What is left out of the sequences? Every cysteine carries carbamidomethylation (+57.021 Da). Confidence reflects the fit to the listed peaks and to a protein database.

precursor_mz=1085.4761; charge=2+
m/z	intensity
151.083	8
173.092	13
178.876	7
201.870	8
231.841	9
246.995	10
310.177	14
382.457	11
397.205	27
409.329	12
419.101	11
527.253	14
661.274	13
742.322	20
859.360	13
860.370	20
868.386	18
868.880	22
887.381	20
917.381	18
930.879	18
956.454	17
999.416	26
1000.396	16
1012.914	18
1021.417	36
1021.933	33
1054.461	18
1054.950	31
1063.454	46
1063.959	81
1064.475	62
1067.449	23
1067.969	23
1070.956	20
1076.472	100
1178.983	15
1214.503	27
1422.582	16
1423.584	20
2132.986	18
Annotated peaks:
mz,ion
173.092,b2
310.177,y2
397.205,y3
742.322,y6
868.386,y15^2
868.880,y15^2 M+1
917.381,y16-NH3^2
956.454,y8
999.416,y17^2
1054.461,y9-NH3
1076.472,prec-H2O^2
1214.503,b11
1422.582,y12
1423.584,y12 M+1
Possible peptides:
  TAFDEAIAELDTLSEESYK with a potassium ion in place of a proton (+37.956 Da) (unlocalised) | 40%
Observed mass: 2168.938 Da

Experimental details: Species: Mus musculus. Retinal proteomes of inherited retinal degeneration mouse models were compared with age- and sex-matched wild-type mice to find shared disease pathways and possible drug targets in retinitis pigmentosa. This set holds the rd10 cohort reared in darkness to postnatal day 28, then moved to cyclic light and sampled at postnatal day 38, with 6 rd10 and 6 wild-type retinas analysed by data-dependent acquisition. The sample: material: retina; genotype: wild type; health: healthy; time: postnatal day 38; setting: dark rearing to postnatal day 28, then cyclic light rearing for 9 days; sex: male. Proteolytic enzyme: trypsin. Spectra were acquired by HCD fragmentation; the instrument was Q Exactive.